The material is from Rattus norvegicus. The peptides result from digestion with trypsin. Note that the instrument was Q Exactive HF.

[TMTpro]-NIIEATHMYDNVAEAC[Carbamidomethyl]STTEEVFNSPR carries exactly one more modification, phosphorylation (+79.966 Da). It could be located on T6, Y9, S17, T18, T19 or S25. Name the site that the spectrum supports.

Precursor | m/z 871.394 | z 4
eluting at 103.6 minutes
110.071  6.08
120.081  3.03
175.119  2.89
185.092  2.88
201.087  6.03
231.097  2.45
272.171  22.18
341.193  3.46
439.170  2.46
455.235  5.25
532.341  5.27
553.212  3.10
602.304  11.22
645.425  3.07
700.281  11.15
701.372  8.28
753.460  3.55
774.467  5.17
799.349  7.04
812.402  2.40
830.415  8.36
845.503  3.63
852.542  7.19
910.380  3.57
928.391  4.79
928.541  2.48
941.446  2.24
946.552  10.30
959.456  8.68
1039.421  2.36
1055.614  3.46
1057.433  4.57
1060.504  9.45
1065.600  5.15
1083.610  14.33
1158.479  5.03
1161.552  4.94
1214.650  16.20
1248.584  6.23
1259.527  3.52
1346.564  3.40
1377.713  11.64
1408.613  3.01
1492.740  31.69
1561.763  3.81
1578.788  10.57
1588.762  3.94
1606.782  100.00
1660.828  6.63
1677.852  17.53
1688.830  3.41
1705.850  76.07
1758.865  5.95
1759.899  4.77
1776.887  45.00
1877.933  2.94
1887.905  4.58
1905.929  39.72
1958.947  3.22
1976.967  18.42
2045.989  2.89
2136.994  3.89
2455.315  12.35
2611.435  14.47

The residue carrying it is S25: [TMTpro]-NIIEATHMYDNVAEAC[Carbamidomethyl]STTEEVFNS[Phospho]PR. The fragment evidence, y5 at 700.281, y6 at 799.349 and y7 at 928.391, agrees with S25 but not with T19. A modification at S25 accounts for y5 at 700.281, y6 at 799.349 and y9 at 1158.479, whereas one at T18 does not. Ion evidence (y5 at 700.281, y6 at 799.349 and y9 at 1158.479) fits S25, not S17.

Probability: 99%
Identified fragments:
110.071  immonium H
120.081  immonium F
175.119  y1
201.087  internal EA
231.097  internal TE
272.171  y2
341.193  y3-H3PO4
439.170  y3
455.235  y4-H3PO4
532.341  b2
553.212  y4
602.304  y5-H3PO4
645.425  b3
700.281  y5
701.372  y6-H3PO4
774.467  b4
799.349  y6
830.415  y7-H3PO4
845.503  b5
910.380  y7-H2O
928.391  y7
928.541  b6-H2O
946.552  b6
959.456  y8-H3PO4
1039.421  y8-H2O
1055.614  a7
1057.433  y8
1060.504  y9-H3PO4
1065.600  b7-H2O
1083.610  b7
1158.479  y9
1161.552  y10-H3PO4
1214.650  b8
1248.584  y11-H3PO4
1259.527  y10
1346.564  y11
1377.713  b9
1408.613  y12-H3PO4
1492.740  b10
1578.788  a11
1588.762  b11-H2O
1606.782  b11
1677.852  a12
1688.830  b12-NH3
1705.850  b12
1758.865  b13-H2O
1776.887  b13
1877.933  a14
1887.905  b14-H2O
1905.929  b14
1958.947  b15-H2O
1976.967  b15
2136.994  b16